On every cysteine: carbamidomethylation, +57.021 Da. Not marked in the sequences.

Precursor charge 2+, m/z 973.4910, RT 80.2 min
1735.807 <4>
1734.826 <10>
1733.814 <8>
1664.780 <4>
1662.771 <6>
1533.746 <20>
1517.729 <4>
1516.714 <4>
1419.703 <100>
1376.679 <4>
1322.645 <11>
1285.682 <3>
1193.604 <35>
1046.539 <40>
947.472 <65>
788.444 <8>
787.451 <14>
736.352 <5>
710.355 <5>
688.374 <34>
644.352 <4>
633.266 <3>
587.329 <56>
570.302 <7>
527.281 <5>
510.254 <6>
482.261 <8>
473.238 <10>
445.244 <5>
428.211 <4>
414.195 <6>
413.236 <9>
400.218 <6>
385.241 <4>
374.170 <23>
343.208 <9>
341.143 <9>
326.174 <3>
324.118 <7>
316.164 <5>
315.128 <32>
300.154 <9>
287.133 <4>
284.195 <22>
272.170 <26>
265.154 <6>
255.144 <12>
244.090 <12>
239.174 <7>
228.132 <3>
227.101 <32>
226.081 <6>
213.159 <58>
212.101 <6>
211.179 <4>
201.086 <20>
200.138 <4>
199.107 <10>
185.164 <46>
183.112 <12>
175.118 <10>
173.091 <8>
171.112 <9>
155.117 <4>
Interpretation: IVAENPEFVCVTPFAPR (very high, 99%)
Elemental formula: C89H136N22O25S
Calculated mass: 1944.9768 Da
Error: -4.8 ppm
Taxon: Nitrospira moscoviensis
Peak identities:
ion	m/z
VA internal	171.112
AE-CO internal	173.091
y_1	175.118
a_2	185.164
TP internal	199.107
AE internal	201.086
NP internal	212.101
b_2	213.159
EN-H2O internal	226.081
PE internal	227.101
EN internal	244.090
y_2-NH3	255.144
y_2	272.170
b_3	284.195
VAE internal	300.154
AEN internal	315.128
PFA internal	316.164
ENP internal	341.143
y_3	343.208
PEF internal	374.170
a_4	385.241
b_4	413.236
VAEN internal	414.195
VTPF internal	445.244
PEFV internal	473.238
b_5-NH3	510.254
b_5	527.281
y_5-NH3	570.302
y_5	587.329
PEFVC internal	633.266
y_6	688.374
y_12++	710.355
b_7-NH3	736.352
y_7	787.451
y_8	947.472
y_9	1046.539
y_10	1193.604
y_11	1322.645
y_12	1419.703
y_13-NH3	1516.714
y_13-NH3 isotope	1517.729
y_13	1533.746
y_14	1662.771
y_15	1733.814
y_15 isotope	1734.826

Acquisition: The analysed material came from Nitrospira moscoviensis. Experimental condition: run type: fraction series; strain: M-1; genome: NZ_CP011801.1; material: cells; medium: NOB mineral salts medium with nitrite; setting: membrane bioreactor, steady state; extract: soluble protein fraction, high pH reversed-phase fractionated; fraction: high pH fraction 6. The protease used was trypsin. Measurements were performed with Q Exactive as the instrument.